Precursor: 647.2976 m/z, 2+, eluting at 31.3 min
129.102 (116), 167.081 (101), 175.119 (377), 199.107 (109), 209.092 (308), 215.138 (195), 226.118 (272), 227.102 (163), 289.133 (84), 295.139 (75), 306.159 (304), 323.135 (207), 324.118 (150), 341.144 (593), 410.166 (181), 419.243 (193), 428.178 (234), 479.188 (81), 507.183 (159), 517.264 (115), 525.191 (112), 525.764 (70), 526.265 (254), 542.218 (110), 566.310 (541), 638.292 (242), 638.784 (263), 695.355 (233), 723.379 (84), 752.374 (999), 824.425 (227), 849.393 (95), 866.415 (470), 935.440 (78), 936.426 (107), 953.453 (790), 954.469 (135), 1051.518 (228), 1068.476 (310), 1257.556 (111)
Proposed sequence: unidentified
Observed mass: 1292.581 Da

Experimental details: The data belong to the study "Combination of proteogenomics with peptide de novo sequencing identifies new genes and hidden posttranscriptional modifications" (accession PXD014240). Biological source: Sordaria macrospora. Sample details: strain: R19027 (wild type); genotype: wild type; genome: PRJNA391581; material: mycelium; time: 7 days; medium: BMM liquid medium; method: trypsin digestion, pH 8. Protein digestion was performed with trypsin.